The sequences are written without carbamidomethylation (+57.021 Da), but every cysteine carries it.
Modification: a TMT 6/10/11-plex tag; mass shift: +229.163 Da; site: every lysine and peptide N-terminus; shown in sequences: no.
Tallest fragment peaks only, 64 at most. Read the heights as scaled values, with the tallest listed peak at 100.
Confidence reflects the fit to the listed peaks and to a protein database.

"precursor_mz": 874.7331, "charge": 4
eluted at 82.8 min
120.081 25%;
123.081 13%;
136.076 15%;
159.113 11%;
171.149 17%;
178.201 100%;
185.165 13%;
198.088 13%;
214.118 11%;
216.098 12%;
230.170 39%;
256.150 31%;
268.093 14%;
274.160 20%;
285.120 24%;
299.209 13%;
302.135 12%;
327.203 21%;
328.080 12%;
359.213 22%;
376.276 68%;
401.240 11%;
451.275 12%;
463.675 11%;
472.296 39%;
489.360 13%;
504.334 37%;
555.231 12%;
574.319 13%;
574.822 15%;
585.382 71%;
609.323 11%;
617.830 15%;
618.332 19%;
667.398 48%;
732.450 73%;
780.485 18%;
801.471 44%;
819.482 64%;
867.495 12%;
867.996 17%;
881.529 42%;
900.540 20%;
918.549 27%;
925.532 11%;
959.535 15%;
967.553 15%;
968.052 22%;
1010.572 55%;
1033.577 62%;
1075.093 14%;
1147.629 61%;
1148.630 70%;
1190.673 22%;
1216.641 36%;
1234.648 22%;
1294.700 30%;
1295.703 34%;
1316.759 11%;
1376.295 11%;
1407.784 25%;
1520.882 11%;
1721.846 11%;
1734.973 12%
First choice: ELLFSVDNSISQSIGGVILFHETLYQK (confidence 99%)
Modified residues: only the fixed ones
Molecular formula: C155[13C]8H257N35[15N]2O47
Monoisotopic mass: 3494.9067 Da
Species: Mus musculus
Neutral mass: 3494.903 Da
Labelled peaks: 732.450: b4, 585.382: b3, 1148.630: b8 13C, 376.276: y1, 819.482: b5, 1033.577: b7, 1147.629: b8, 1010.572: y6, 667.398: y3, 801.471: b5-H2O, 881.529: y5, 472.296: b2, 230.170: cleaved tag, 504.334: y2, 1216.641: b9-H2O, 1295.703: y8 13C, 1294.700: y8, 918.549: b6, 1407.784: y9, 120.081: imm F, 1234.648: b9, 359.213: b1, 968.052: y15++ 13C, 327.203: internal IGGV, 900.540: b6-H2O, 780.485: y4, 867.996: y13++ 13C, 136.076: imm Y, 967.553: y15++, 574.822: y7++ 13C, 1075.093: y17++, 198.088: internal SQ-H2O, 574.319: y7++, 867.495: y13++, 302.135: internal SVD, 216.098: internal SQ, 214.118: internal GGV

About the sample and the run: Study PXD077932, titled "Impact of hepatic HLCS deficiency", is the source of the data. Organism of origin: Mus musculus. The protein sample was treated with trypsin for digestion. The instrument in this experiment was Orbitrap Fusion Lumos; ions were fragmented by HCD.